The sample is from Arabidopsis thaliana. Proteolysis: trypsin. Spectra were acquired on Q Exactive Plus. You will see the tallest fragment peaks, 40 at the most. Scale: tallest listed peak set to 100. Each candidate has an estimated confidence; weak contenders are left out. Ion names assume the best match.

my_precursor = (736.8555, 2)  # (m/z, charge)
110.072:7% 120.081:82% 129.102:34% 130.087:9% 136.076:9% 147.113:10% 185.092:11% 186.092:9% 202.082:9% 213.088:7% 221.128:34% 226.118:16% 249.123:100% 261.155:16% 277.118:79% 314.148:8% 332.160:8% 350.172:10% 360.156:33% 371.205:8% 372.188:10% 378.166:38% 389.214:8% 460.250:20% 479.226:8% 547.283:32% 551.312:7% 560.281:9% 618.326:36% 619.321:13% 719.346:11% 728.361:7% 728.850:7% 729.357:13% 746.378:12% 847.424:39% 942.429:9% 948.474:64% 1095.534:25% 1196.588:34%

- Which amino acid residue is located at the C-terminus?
  Lysine (K)

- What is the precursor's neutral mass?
  1471.696 Da, the result of (m/z minus 1.00728) times 2.

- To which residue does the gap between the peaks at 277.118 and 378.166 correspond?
  The residue mass of threonine (T) is 101.048, which matches the gap of 101.048.

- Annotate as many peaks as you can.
  147.11  y1 +K
261.16  y2 +N
389.21  y3 +Q
460.25  y4 +A
547.28  y5 +S
746.38  y7 +QA
847.42  y8 +T
948.47  y9 +T
1095.53  y10 +F
1196.59  y11 +T
277.12  b2 +FE
378.17  b3 +T
129.10  y1-H2O
130.09  y1-NH3
371.21  y3-H2O
372.19  y3-NH3
728.36  y7-H2O
729.36  y7-NH3
360.16  b3-H2O
249.12  a2
350.17  a3
314.15  int AQN
120.08  imm F

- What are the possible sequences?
  FETFTTQASAQNK 99%

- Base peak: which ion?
  m/z 249.123: a2, the first 2 residues (FE), charge 1+, minus CO.

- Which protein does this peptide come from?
  (thale cress) hypothetical protein (AT9943_LOCUS3133, A0A7G2E0N8), residues 265 to 277; it is shared, with other genes numbering 4.